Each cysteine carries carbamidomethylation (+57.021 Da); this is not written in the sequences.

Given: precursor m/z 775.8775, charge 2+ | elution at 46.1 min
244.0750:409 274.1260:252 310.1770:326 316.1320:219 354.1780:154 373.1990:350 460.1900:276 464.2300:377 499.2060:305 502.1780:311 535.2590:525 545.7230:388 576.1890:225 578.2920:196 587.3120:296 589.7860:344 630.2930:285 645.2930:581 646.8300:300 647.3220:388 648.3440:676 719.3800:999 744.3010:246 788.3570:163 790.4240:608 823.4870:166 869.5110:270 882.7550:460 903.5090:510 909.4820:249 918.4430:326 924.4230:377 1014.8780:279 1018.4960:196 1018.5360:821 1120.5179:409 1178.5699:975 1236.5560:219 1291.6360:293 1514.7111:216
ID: MQICDIAAIAAMSR
Certainty: near certain
Theoretical neutral mass: 1549.7415 Da
Precursor mass error: -0.7 ppm
Intensity explained: 43%
Bond coverage: 9 of 13
From protein: cysteine-S-conjugate beta-lyase (CHLRE_16g669550v5, A0A2K3CUB3)
Location: 401-414
Protein's organism: Chlamydomonas reinhardtii
Ions assigned: y7 = 719.38, y11 = 1178.57, y10 = 1018.54, y6 = 648.34, y8 = 790.42, y5 = 535.26, y9 = 903.51, y4 = 464.23, y11²⁺ = 589.79, y12 = 1291.64, b6-NH3 = 744.30

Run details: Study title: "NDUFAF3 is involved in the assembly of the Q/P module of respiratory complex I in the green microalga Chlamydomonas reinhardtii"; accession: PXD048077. The biological source of the sample is Chlamydomonas reinhardtii. Recorded for this sample: material: purified mitochondria; extract: immunoprecipitation eluate. Digested with trypsin. The mass spectrometer was Q Exactive.